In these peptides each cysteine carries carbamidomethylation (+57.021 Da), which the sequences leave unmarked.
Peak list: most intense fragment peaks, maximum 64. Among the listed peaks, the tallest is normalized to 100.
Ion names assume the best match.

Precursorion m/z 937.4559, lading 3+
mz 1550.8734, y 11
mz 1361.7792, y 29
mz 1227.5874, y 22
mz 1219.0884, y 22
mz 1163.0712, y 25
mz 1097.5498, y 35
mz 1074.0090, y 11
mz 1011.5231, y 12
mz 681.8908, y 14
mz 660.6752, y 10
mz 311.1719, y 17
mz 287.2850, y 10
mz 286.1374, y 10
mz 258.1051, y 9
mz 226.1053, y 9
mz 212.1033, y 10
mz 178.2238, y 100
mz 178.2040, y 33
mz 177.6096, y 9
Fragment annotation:
  1361.7792 y11
  1011.5231 y17^2+
  1097.5498 y19^2+ +GD
  1163.0712 y20^2+ +M
  1227.5874 y21^2+ +E
  258.1051 b3 +EAG
  1219.0884 y21-17^2+
  286.1374 int(GVE)
Putative IDs:
1) EAGVEMGDEDDLSTPNEK[GG]LLGHLVK: likely, 80%
2) EAGVEMGDEDDLSTPNEKLLGHLVK[GG]: long shot, 10%
Taxon: Homo sapiens | Measured neutral mass: 2809.346 Da

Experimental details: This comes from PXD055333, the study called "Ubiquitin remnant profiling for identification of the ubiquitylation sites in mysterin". In terms of species, the sample is from Homo sapiens. Conditions of this sample: strain: HEK293T; material: cells; extract: K-ε-GG ubiquitin remnant peptide enrichment. The protein sample was treated with trypsin for digestion. Instrument: Orbitrap Fusion Lumos, HCD.